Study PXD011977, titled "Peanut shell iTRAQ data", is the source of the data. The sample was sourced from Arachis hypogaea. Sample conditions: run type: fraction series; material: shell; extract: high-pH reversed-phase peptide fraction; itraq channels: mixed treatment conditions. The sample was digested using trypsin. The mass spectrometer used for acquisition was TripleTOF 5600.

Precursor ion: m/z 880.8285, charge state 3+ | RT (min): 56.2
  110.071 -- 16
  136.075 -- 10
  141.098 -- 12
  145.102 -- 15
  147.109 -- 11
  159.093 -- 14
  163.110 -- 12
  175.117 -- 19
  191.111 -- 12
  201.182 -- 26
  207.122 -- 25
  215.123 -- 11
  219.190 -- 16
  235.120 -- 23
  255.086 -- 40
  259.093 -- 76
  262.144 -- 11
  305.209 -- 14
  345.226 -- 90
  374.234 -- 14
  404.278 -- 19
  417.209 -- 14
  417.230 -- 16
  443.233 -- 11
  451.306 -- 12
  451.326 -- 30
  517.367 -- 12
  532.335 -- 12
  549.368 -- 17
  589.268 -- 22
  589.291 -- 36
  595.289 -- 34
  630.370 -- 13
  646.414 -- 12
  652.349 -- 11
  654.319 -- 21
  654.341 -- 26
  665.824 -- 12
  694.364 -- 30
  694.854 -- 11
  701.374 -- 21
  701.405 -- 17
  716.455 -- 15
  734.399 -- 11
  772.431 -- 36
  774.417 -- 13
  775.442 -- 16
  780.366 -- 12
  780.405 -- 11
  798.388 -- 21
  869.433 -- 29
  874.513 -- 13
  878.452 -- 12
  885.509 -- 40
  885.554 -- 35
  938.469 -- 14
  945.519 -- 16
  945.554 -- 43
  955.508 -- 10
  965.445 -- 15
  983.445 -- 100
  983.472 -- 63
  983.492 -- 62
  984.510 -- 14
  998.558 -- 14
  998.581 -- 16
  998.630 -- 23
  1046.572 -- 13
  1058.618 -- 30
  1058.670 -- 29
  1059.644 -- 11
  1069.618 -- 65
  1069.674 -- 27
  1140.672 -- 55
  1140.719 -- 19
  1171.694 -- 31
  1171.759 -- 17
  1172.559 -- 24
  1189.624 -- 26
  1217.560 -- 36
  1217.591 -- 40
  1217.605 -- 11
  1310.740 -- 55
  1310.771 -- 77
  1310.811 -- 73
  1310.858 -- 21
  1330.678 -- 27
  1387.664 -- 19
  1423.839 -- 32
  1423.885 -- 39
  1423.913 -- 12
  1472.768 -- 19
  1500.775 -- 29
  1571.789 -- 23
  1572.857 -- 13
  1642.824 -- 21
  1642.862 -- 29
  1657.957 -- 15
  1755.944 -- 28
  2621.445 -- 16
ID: [+304.2054]-SFDGSANPHLGLAAIIAAGIDGLR 99%
Mods: an iTRAQ 8-plex tag on the N-terminus
Elemental formula: C110[13C]7H190N33[15N]O35
Monoisotopic mass: 2639.4338 Da
Intensity explained: 34%
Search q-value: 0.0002
Observed mass: 2639.464 Da
Stretches of unproven order: S1-D3, G4-S5, P8-H9, A18-D21, G22-L23
Peak identities:
* 110.071 = immonium H
* 175.117 = y1
* 345.226 = y3
* 443.233 = y4-NH3
* 654.341 = b3
* 701.405 = y7
* 772.431 = y8
* 798.388 = b5
* 869.433 = b6
* 885.509 = y9
* 965.445 = b7-H2O
* 983.472 = b7
* 998.581 = y10
* 1069.618 = y11
* 1140.672 = y12
* 1217.591 = b9
* 1310.771 = y14
* 1330.678 = b10
* 1387.664 = b11
* 1423.885 = y15
* 1500.775 = b12
* 1571.789 = b13
* 1642.862 = b14
* 1657.957 = y17
* 1755.944 = b15